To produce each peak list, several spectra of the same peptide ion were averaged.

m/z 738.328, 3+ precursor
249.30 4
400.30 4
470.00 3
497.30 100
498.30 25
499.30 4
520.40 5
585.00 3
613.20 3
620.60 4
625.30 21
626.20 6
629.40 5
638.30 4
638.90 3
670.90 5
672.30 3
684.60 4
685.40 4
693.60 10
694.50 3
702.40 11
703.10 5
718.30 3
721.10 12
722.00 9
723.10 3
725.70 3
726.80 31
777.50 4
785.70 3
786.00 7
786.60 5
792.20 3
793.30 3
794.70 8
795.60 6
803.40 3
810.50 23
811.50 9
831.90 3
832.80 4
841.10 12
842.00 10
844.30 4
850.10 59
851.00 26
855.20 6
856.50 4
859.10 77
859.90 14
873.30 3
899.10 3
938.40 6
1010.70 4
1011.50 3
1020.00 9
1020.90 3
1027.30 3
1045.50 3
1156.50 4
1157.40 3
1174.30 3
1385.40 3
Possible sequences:
1. EEDKENQGDETQGQQPPQR, probability 0.99
Modified residues: none | Formula: C87H137N29O39 | Calculated mass: 2211.9628 Da
Assigned peaks: 400.30 -> y3, 497.30 -> y4, 249.30 -> y4(2+), 625.30 -> y5, 810.50 -> y7, 938.40 -> y8, 520.40 -> y9(2+), 585.00 -> y10(2+), 670.90 -> y12(2+), 873.30 -> b7, 1045.50 -> b9, 1174.30 -> b10, 638.30 -> b11(2+), 702.40 -> b12(2+), 859.10 -> b15(2+), 1020.00 -> b18(2+), 613.20 -> b5-H2O, 850.10 -> b15-H2O(2+), 498.30 -> y4 13C, 626.20 -> y5 13C, 811.50 -> y7 13C

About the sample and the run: Organism: Rattus norvegicus. MS2 fragmentation method: CID. MS2 resolution: low (0.5 m/z tolerance).